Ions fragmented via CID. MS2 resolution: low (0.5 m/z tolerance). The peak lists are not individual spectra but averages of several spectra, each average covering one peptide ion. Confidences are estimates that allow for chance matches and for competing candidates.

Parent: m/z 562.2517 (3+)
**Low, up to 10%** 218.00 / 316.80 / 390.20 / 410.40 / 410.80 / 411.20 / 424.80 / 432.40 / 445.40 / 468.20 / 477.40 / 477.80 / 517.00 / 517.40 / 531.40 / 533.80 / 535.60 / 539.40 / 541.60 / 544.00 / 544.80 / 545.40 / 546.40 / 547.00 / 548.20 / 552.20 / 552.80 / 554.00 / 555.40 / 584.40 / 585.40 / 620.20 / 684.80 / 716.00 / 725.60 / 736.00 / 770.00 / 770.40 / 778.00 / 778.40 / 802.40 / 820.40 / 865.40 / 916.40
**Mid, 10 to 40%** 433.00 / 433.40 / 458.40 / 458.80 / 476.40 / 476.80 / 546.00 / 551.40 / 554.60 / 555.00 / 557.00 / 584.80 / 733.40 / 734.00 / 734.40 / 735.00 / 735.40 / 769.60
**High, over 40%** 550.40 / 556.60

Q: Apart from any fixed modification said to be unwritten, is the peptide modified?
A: The answer is yes: oxidation on M1 and oxidation on M10.

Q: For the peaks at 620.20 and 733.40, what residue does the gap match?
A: The peaks are 113.20 apart, matching leucine or isoleucine (L/I) with residue mass 113.08.

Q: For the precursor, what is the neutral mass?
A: That works out to 1683.733 Da: (m/z − 1.00728) × 3.

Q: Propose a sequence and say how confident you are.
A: M[Oxidation]EIDDLSSNM[Oxidation]EAVAK 0.99

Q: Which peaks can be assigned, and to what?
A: y2 = 218.00, b3 = 390.20, b7++ = 410.80, y8++ = 433.40, y9++ = 476.80, y5 = 517.40, precursor-H2O+++ = 556.60, b10++ = 584.80, b5 = 620.20, b12++ = 684.80, b6 = 733.40, b13++ = 734.40, y14++ = 769.60, y7 = 778.40, b7 = 820.40, y8 = 865.40

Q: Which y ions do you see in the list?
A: y2, y5, y7, y8, y9 and y14.